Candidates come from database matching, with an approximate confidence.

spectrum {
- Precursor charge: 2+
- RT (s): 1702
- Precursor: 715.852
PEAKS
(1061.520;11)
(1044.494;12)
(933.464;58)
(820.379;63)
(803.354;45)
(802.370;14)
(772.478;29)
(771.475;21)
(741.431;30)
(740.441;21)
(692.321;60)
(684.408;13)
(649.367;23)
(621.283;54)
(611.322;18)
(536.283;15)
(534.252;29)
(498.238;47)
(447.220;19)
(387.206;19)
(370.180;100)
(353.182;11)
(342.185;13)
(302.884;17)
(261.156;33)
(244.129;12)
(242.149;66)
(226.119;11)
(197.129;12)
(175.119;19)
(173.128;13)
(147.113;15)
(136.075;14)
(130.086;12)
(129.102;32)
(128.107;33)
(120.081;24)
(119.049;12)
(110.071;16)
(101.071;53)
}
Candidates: {"C(+39.99)LLQIQASSGENK": "70%"}
Precursor neutral mass: 1429.689 Da
Peak annotations:
101.071 imm(Q)
129.102 y1-H2O
130.086 y1-NH3
147.113 y1
242.149 int LQ
244.129 y2-NH3
261.156 y2
342.185 a3
370.180 b3
447.220 y4
498.238 b4
534.252 y5
611.322 b5
621.283 y6
692.321 y7
802.370 y8-H2O
803.354 y8-NH3
820.379 y8
933.464 y9
1044.494 y10-NH3
1061.520 y10

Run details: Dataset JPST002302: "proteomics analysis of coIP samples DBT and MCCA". Species: Mus musculus. Conditions of this sample: genotype: wild type; treatment: IgG control pull-down. The proteins underwent trypsin digestion. Tandem mass spectra were obtained on Q Exactive by means of HCD fragmentation.